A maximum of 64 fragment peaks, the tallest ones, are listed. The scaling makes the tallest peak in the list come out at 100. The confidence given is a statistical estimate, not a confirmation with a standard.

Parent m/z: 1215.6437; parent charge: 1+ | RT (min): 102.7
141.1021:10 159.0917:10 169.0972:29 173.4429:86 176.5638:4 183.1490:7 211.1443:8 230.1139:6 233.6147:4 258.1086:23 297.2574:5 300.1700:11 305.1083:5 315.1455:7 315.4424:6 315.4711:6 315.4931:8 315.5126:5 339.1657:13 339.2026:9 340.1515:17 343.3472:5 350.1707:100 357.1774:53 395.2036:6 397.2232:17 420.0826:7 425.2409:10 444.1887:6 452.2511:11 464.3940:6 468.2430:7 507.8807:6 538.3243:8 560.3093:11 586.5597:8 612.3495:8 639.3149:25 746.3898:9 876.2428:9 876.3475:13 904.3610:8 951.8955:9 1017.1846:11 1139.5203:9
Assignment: QEVLWPLPAY
Chance of being right: 95%
Other possibilities: none
PTMs: none | Chemical formula: C60H86N12O15 | Theoretical neutral mass: 1214.6336 Da | Error: +2.4 ppm | Share of listed intensity explained: 40% | Bonds covered: 5 of 9 | Species: Homo sapiens | Observed mass: 1214.636 Da | Order not fixed by the main ion series: Q1-E2, P6-L7, P8-Y10
Annotation:
- 350.1707: y(3)
- 560.3093: y(5)
- 746.3898: y(6)
- 258.1086: b(2)
- 357.1774: b(3)
- 639.3149: b(5)-NH3
- 230.1139: a(2)
- 397.2232: internal LWP
- 159.0917: imm. W

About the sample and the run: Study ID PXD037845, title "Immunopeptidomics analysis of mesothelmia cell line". The sample comes from Homo sapiens. Enzyme: none (no digestion step). Tandem mass spectra were obtained on Orbitrap Fusion.